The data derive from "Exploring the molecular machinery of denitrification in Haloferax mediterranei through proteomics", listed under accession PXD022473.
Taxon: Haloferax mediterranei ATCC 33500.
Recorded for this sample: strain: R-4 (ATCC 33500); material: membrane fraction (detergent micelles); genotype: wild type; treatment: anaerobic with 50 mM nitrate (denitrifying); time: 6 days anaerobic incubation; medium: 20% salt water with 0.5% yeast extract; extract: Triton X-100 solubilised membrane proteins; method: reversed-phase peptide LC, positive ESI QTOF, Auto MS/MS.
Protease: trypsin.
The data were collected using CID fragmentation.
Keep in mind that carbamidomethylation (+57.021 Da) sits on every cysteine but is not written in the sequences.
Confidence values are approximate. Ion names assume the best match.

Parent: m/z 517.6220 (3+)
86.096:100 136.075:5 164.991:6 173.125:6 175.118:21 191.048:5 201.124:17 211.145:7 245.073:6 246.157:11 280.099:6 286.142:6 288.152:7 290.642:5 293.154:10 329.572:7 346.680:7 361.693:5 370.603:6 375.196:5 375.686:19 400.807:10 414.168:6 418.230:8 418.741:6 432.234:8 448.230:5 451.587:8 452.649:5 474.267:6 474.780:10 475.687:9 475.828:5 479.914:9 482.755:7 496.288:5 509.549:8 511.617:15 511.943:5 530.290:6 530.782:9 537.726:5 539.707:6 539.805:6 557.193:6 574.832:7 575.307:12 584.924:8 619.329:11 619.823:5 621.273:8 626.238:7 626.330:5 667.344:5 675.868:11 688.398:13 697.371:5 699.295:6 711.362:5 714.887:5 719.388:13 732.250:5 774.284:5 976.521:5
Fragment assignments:
imm L/I 86.096
a2 173.125
y1 175.118
b2 201.124
y2 246.157
y3 375.196
y4 474.267
prec-H2O 3+ 511.617
prec-NH3 3+ 511.943
y5 575.307
y11 2+ 619.329
y12-NH3 2+ 667.344
y12 2+ 675.868
y6 688.398
y13 2+ 719.388
b9 976.521
Candidate peptides:
  ISLVGIEILTVEAR and a calcium ion in place of two protons (+37.947 Da), position not fixed by the fragments (strong)
Protein match: Gas vesicle protein A (gvpA, P23761); Residues: 29-42; Neutral mass: 1549.844 Da